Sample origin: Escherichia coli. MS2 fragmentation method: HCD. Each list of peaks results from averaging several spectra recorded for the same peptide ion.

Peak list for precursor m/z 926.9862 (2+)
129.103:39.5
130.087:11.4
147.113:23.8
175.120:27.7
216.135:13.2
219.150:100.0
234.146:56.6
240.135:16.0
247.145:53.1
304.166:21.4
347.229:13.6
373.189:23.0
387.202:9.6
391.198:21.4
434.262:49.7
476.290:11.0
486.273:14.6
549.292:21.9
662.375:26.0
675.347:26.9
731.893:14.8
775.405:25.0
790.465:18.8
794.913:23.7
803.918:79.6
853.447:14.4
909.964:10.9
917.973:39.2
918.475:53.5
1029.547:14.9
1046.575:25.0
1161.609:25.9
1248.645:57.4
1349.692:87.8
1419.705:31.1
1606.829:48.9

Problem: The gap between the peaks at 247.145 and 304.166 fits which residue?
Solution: Gap of 57.021 observed, consistent with residue mass 57.021 for glycine (G).

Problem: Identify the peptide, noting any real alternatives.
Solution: FVGSLTSDQQKLDSLSK (99%)

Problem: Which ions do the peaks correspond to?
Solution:
mz,ion
147.11,y1
234.15,y2
347.23,y3
434.26,y4
549.29,y5
662.38,y6
790.47,y7
1046.58,y9
1161.61,y10
1248.65,y11
1349.69,y12
675.35,y12++
731.89,y13++
775.41,y14++
1606.83,y15
803.92,y15++
853.45,y16++
247.15,b2
304.17,b3
391.20,b4
1419.71,b13
129.10,y1-H2O
130.09,y1-NH3
216.14,y2-H2O
1029.55,y9-NH3
794.91,y15-H2O++
373.19,b4-H2O
486.27,b5-H2O
219.15,a2
917.97,prec-H2O++
918.48,prec-NH3++